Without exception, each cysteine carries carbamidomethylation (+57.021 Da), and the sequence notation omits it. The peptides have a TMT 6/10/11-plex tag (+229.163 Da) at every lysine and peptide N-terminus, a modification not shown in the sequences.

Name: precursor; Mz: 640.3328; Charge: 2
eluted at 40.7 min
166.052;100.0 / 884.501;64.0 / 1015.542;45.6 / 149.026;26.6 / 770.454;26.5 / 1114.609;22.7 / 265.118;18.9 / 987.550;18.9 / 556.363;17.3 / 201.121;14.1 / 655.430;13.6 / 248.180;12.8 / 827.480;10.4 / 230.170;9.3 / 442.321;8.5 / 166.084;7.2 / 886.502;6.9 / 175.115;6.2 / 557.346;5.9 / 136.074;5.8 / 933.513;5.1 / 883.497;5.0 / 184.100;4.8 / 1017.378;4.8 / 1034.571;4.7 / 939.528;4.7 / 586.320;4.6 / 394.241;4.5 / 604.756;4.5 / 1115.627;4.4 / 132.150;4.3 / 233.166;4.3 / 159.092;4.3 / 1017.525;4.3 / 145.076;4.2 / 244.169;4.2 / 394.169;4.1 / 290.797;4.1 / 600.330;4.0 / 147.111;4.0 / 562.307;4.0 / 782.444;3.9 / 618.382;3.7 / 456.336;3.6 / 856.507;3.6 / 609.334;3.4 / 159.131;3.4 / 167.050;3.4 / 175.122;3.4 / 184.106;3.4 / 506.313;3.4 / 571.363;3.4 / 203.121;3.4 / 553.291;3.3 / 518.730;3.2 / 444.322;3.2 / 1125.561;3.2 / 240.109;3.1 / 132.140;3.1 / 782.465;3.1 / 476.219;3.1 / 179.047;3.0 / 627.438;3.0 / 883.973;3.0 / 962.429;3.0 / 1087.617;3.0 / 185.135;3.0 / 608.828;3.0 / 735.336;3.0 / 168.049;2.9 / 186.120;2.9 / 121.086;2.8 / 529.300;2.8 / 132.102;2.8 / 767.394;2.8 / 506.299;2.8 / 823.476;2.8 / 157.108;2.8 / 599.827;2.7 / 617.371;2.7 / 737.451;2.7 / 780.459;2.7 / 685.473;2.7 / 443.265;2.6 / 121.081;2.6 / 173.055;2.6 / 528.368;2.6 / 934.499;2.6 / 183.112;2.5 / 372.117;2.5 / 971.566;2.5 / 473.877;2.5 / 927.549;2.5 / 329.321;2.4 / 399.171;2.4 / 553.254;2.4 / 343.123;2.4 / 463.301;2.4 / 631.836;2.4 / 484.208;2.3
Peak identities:
m/z 166.052: y(1)
m/z 265.118: y(2)
m/z 442.321: b(2)
m/z 556.363: b(3)
m/z 655.430: b(4)
m/z 770.454: b(5)
m/z 827.480: b(6)
m/z 884.501: b(7)
m/z 1015.542: b(8)
m/z 1114.609: b(9)
m/z 201.121: y(2)-CH4SO
m/z 528.368: a(3)
m/z 627.438: a(4)
m/z 856.507: a(7)
m/z 987.550: a(8)
m/z 173.055: internal-DG
m/z 230.170: tag ion
Best hit: VLNVDGGMVM[Oxidation] (prob. 0.99)
Mods: oxidation on M10
Chemical formula: C51[13C]4H95N12[15N]O17S2
Error: -0.3 ppm
Intensity explained: 54%
Bonds covered: 8 of 9
Cleavage: one end was not made by the enzyme

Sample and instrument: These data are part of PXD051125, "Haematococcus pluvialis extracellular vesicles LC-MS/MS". Protein cleavage by trypsin.